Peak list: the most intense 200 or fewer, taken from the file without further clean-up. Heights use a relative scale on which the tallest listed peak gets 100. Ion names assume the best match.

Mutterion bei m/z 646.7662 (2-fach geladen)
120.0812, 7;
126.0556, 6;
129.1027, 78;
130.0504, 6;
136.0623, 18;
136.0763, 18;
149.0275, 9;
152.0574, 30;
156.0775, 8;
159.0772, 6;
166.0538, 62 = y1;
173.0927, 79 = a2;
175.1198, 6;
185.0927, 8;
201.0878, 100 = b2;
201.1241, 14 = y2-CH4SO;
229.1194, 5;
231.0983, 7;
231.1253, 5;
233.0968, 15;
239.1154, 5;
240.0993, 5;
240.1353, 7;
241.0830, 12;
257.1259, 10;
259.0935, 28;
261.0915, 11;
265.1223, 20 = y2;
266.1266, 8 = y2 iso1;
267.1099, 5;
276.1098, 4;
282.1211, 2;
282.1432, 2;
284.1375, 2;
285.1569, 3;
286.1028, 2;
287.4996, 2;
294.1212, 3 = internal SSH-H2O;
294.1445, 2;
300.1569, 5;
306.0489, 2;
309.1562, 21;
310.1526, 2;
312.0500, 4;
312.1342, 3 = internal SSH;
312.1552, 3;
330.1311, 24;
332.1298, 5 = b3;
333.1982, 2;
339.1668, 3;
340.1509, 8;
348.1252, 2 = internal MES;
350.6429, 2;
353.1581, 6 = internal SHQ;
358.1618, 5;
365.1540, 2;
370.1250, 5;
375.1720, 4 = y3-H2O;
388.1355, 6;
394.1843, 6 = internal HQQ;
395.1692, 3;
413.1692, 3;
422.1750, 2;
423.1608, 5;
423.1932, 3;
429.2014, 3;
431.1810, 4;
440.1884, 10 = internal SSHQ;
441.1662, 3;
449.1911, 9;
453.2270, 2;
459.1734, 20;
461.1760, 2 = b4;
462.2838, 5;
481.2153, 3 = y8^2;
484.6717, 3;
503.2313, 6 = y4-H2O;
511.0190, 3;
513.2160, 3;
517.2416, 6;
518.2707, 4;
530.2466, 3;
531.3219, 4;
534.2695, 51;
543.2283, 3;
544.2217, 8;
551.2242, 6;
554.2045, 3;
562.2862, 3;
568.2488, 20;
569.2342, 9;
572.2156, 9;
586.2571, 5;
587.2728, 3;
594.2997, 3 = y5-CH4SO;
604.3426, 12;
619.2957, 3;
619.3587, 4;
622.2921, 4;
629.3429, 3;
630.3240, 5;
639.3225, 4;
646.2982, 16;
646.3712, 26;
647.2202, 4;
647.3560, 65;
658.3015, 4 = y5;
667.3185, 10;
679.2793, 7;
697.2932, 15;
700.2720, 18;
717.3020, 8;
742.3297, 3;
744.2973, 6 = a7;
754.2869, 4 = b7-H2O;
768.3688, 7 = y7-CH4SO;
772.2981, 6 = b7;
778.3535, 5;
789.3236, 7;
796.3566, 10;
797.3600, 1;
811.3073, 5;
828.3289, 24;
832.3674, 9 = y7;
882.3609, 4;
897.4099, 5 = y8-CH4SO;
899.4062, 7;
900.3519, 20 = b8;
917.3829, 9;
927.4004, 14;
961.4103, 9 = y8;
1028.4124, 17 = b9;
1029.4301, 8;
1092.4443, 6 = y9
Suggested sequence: AEMESSHQQVM[Oxidation] (confidence 0.99)
Modifications: oxidation on M11 | Chemical formula: C50H81N15O21S2 | Theoretical neutral mass: 1291.5173 Da | Error: +0.4 ppm | Explained intensity: 32% | Cleavages seen: 8 of 10 | Stretches of unproven order: A1-E2

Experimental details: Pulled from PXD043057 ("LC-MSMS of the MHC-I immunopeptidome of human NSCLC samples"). Organism: Homo sapiens. Conditions of this sample: material: lung tumor tissue; clinical group: non-small cell lung carcinoma; extract: MHC class I immunoprecipitation (W6/32), eluted peptides. No digest: the peptides were measured without adding a protease. The data come from orbitrap.